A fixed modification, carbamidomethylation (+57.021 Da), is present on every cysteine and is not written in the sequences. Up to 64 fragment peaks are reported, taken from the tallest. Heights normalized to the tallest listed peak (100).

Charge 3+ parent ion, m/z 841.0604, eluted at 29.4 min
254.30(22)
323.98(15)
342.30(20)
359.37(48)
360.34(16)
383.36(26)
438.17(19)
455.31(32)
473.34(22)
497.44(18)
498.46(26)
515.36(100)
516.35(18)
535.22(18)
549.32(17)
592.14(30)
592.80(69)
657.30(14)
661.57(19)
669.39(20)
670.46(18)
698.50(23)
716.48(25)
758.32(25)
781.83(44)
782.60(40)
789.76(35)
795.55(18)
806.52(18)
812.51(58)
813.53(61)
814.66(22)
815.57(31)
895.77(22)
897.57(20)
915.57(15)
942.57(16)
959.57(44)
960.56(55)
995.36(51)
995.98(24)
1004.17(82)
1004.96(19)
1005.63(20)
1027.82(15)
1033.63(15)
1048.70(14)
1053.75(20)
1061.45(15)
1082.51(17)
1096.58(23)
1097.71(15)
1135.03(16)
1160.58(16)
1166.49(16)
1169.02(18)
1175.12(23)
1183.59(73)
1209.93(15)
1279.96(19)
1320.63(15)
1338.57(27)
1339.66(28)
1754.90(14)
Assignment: RPFWQDEHIEGGHSNTDRPSR (confidence 0.99)
Mods: none
Formula: C107H157N37O35
Calculated mass: 2520.1643 Da
Mass error: -1.9 ppm
Explained intensity: 45%
Backbone bonds with an ion: 11 of 20
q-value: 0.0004
Protein: Amine oxidase (IL4I1, A0A8D0TQD1)
Residues: 370-390
Taxon: Sus scrofa
Marked peaks: 254.30 b2; 342.30 y3-NH3; 359.37 y3; 360.34 y3 13C; 383.36 b3-H2O; 497.44 y4-H2O; 515.36 y4; 516.35 y4 13C; 535.22 y9^2+; 657.30 y12^2+; 698.50 b11^2+; 781.83 y14^2+; 795.55 b13^2+; 812.51 b6-H2O; 895.77 b15^2+ or y16-NH3^2+; 915.57 y8-NH3; 942.57 b7-NH3; 959.57 b7; 1004.17 b17^2+; 1061.45 y18^2+; 1096.58 b8; 1097.71 b8 13C; 1183.59 y11; 1320.63 b10-H2O; 1338.57 b10

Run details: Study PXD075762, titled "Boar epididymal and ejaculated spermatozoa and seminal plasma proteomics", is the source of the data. The sample was taken from Sus scrofa domesticus. Recorded for this sample: strain: Pietrain; material: epididymal spermatozoa; health: mature fertile; fraction: gel band 18; extract: SDS extraction, SDS-PAGE in-gel tryptic digest. Protease used: trypsin. Fragmentation was carried out by CID, with LTQ Orbitrap Velos as the instrument. Fragment tolerance: 0.5 m/z.